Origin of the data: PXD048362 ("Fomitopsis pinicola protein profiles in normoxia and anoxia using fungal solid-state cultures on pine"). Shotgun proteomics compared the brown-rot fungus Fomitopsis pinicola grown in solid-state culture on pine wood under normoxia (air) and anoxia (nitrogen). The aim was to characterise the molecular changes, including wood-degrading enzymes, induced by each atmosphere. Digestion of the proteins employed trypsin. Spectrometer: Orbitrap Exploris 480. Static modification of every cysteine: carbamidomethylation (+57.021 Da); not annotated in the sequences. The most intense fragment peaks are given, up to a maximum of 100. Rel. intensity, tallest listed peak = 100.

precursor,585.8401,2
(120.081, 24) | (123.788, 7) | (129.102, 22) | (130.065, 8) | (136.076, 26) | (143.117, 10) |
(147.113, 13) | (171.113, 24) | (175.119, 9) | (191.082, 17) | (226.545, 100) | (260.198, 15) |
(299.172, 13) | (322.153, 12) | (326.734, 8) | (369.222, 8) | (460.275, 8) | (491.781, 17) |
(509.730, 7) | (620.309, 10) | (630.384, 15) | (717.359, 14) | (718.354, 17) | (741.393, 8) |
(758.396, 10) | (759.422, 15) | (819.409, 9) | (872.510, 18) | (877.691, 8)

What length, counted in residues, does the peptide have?
Residue count: 11.

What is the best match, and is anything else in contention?
VAQLEGIAELK [confident, 99%]

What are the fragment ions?
129.102,y1-H2O
143.117,a2
147.113,y1
171.113,b2
260.198,y2
299.172,b3
460.275,y4
491.781,y9-H2O^2+
630.384,y6
759.422,y7
872.510,y8

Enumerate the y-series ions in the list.
y1, y2, y4, y6, y7 and y8.

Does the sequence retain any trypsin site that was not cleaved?
No, none.

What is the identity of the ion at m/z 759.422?
It is y7 at m/z 759.422: the last 7 residues (EGIAELK), charge 1+.